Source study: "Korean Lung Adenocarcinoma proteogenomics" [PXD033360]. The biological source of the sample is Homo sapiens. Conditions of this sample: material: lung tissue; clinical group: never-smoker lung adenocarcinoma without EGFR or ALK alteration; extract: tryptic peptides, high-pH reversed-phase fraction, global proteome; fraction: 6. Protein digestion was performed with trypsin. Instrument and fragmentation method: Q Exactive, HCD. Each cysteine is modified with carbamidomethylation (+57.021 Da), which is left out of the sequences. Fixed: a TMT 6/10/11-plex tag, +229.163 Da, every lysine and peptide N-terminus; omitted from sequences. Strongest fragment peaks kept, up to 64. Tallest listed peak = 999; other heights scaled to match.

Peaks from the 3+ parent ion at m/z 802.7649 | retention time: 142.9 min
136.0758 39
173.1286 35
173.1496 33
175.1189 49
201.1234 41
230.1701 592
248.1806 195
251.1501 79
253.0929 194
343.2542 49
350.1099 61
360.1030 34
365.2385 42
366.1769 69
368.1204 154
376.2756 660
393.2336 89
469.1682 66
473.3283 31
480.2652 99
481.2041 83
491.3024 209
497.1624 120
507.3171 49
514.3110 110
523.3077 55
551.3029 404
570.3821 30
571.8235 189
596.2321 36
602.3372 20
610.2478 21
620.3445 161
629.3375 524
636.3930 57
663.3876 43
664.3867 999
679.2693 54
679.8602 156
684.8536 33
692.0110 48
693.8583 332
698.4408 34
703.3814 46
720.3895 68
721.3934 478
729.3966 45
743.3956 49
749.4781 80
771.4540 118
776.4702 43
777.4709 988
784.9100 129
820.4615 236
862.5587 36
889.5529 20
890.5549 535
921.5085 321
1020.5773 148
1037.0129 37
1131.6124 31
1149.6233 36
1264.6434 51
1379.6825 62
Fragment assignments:
m/z 664.3867: b4
m/z 777.4709: b5
m/z 376.2756: y1
m/z 230.1701: tag ion
m/z 890.5549: b6
m/z 629.3375: b9++
m/z 721.3934: y4
m/z 551.3029: b3
m/z 693.8583: b10++
m/z 921.5085: y6
m/z 820.4615: y5
m/z 491.3024: y2
m/z 253.0929: internal HD
m/z 571.8235: b8++
m/z 620.3445: y3
m/z 368.1204: internal HDD
m/z 1020.5773: y7
m/z 784.9100: b12-H2O++
m/z 497.1624: internal HDDE
m/z 514.3110: b7++
m/z 480.2652: b2
m/z 393.2336: b1
m/z 481.2041: internal LHDD
m/z 749.4781: a5
m/z 251.1501: internal LH
m/z 366.1769: internal LHD
m/z 1379.6825: y10
m/z 636.3930: a4
m/z 523.3077: a3
m/z 1264.6434: y9
m/z 743.3956: b11++
m/z 703.3814: y4-H2O
m/z 365.2385: a1
m/z 201.1234: internal VT
m/z 136.0758: imm(Y)
m/z 1149.6233: y8
m/z 862.5587: a6
m/z 173.1286: internal VT-CO
m/z 360.1030: internal DDE
m/z 684.8536: b10-H2O++
m/z 1131.6124: y8-H2O
m/z 602.3372: y3-H2O
Top hit: YSALILHDDEVTVTEDK, probability 99%
Molecular formula: C101[13C]8H174N22[15N]2O36; Calculated monoisotopic mass: 2405.2732 Da; Precursor error: -0.1 ppm; Cleavages seen: 16 of 16; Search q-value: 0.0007; Source protein: Large ribosomal subunit protein P1 (RPLP1, P05386); Protein positions: 11-27